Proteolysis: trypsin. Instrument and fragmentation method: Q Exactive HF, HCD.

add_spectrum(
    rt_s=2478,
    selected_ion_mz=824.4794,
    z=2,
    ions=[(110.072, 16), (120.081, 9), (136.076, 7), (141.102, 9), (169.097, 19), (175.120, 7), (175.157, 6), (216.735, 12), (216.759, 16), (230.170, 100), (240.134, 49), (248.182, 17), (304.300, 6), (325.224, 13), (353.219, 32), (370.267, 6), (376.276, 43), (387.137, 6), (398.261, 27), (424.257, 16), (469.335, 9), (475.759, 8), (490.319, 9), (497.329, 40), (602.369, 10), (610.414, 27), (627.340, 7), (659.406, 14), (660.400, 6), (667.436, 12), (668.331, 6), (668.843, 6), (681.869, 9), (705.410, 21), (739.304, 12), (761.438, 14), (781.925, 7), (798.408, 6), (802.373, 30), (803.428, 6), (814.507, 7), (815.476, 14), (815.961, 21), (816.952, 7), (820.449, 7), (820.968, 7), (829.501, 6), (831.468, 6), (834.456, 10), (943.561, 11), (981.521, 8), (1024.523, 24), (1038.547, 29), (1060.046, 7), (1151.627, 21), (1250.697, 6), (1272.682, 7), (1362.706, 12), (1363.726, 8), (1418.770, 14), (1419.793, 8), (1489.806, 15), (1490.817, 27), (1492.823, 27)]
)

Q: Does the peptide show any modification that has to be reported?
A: Yes, this peptide carries a TMT 6/10/11-plex tag on the N-terminus and a TMT 6/10/11-plex tag on K12.

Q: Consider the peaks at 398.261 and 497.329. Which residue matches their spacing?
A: A difference of 99.068 is observed; it matches valine (V), residue mass 99.068.

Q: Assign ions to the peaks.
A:
- imm. F, 120.08
- cleaved tag, 230.17
- a2, 370.27
- y1, 376.28
- b2, 398.26
- a3, 469.34
- y2, 490.32
- b3, 497.33
- b4, 610.41
- b5, 667.44
- y5, 705.41
- b6, 814.51
- parent-H2O 2+, 815.48
- parent-NH3 2+, 815.96
- y6, 834.46
- y7, 981.52
- y8, 1038.55
- y9, 1151.63
- y10, 1250.70
- b11, 1272.68

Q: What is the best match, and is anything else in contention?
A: [TMT6plex]-PAVLGFEGSANK[TMT6plex] (99%)

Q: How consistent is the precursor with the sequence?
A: Theory gives m/z 824.4772; the error is then +2.7 ppm.

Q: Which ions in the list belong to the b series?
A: b2, b3, b4, b5, b6 and b11.

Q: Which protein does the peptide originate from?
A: tRNA N6-adenosine threonylcarbamoyltransferase (Osgep, Q9WVS2), residues 2 to 13.